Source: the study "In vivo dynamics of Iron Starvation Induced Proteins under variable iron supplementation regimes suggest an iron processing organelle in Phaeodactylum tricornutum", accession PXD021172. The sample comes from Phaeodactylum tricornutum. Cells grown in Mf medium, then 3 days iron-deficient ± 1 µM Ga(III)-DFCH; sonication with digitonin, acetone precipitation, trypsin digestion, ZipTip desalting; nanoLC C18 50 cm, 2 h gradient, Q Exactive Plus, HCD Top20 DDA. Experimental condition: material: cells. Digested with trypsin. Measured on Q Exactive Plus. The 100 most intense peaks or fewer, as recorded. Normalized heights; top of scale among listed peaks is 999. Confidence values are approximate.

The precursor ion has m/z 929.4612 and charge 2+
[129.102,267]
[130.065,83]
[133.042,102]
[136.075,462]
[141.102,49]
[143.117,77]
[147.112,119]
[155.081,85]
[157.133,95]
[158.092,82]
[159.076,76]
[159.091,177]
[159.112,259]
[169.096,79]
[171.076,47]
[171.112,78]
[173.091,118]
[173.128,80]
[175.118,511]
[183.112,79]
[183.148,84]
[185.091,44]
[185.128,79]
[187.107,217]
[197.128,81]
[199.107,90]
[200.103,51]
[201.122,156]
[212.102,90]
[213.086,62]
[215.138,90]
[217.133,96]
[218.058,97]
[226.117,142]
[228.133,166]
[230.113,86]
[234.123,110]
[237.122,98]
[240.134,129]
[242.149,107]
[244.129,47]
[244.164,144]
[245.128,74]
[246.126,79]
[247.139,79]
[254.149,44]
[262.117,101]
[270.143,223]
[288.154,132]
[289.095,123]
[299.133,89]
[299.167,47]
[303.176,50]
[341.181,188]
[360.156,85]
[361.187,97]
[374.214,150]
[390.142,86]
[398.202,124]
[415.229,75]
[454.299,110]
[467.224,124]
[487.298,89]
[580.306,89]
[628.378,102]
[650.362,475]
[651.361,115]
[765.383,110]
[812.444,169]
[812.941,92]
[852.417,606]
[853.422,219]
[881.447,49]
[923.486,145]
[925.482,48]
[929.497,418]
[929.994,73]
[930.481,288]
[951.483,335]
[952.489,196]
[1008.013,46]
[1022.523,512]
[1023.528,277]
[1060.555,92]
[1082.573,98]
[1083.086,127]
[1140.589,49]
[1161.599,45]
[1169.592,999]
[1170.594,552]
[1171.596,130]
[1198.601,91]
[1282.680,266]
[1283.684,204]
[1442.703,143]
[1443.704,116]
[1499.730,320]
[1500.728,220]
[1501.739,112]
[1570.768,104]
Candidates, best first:
1) SVTAGC(+57.02)IFAVSDYLAQR: confident
Mods: carbamidomethylation on C6; Monoisotopic mass: 1856.9091 Da; Error: -0.7 ppm; Explained intensity: 65%; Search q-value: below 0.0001; Taxon: Phaeodactylum tricornutum; Precursor neutral mass: 1856.908 Da; Order taken from the database: S1-V2
Matched peaks:
133.04 → immonium C(cam)
136.08 → immonium Y
143.12 → int. AV-CO
155.08 → int. TA-H2O
157.13 → int. LA-CO
158.09 → y1-NH3
159.11 → a2
169.10 → b2-H2O
171.11 → int. AV
173.09 → int. TA
173.13 → int. VT-CO
175.12 → y1
183.11 → int. VT-H2O
185.13 → int. LA
187.11 → b2
200.10 → int. AQ
201.12 → int. VT
212.10 → int. TAG-H2O
218.06 → int. GC(+57.02)
230.11 → int. TAG
270.14 → b3-H2O
288.15 → b3
289.10 → int. AGC(+57.02)
303.18 → y2
341.18 → b4-H2O
374.21 → y3
390.14 → int. TAGC(+57.02)
398.20 → b5-H2O
487.30 → y4
650.36 → y5
651.36 → y5 iso1
765.38 → y6
852.42 → y7
853.42 → y7 iso1
951.48 → y8
952.49 → y8 iso1
1022.52 → y9
1023.53 → y9 iso1
1169.59 → y10
1170.59 → y10 iso1
1171.60 → y10 iso2
1282.68 → y11
1283.68 → y11 iso1
1442.70 → y12
1443.70 → y12 iso1
1499.73 → y13
1500.73 → y13 iso1
1501.74 → y13 iso2
1570.77 → y14